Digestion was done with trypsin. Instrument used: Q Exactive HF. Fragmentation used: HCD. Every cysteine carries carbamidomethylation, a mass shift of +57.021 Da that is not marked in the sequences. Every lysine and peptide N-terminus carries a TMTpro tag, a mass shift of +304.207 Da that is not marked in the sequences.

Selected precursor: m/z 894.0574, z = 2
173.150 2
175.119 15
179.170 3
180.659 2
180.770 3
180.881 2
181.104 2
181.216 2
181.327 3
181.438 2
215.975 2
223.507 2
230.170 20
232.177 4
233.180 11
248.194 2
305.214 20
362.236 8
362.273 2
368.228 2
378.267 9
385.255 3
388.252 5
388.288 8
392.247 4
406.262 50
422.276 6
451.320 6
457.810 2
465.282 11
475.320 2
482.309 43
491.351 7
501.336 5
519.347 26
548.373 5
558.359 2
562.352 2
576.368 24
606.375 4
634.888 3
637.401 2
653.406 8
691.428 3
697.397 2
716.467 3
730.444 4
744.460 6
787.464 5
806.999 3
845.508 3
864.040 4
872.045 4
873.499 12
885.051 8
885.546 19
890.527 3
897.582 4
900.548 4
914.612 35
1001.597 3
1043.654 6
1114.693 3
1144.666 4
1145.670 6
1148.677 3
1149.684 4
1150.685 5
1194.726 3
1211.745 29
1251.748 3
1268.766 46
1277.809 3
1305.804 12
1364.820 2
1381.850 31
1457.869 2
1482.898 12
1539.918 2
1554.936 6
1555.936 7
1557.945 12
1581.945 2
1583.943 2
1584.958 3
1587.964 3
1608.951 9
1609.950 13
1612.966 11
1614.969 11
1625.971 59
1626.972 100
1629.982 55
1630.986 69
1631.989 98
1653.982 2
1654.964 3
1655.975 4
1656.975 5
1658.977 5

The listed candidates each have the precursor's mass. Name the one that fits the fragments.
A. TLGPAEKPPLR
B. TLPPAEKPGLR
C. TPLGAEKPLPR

A

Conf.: 0.99
Explained peaks: 175.119: y_1 | 385.255: y_3 | 482.309: y_4 | 914.612: y_5 | 457.810: y_5^2+ | 1043.654: y_6 | 1114.693: y_7 | 1211.745: y_8 | 606.375: y_8^2+ | 1268.766: y_9 | 634.888: y_9^2+ | 1381.850: y_10 | 691.428: y_10^2+ | 406.262: b_1 | 519.347: b_2 | 576.368: b_3 | 744.460: b_5 | 873.499: b_6 | 1305.804: b_7 | 653.406: b_7^2+ | 806.999: b_10^2+ | 368.228: y_3-NH3 | 465.282: y_4-NH3 | 897.582: y_5-NH3 | 1194.726: y_8-NH3 | 1251.748: y_9-NH3 | 1364.820: y_10-NH3 | 501.336: b_2-H2O | 558.359: b_3-H2O | 378.267: a_1 | 491.351: a_2 | 548.373: a_3 | 716.467: a_5 | 845.508: a_6 | 1277.809: a_7 | 885.051: precursor-H2O^2+ | 885.546: precursor-NH3^2+ | 562.352: internal-EK | 730.444: internal-PAEK | 305.214: intact tag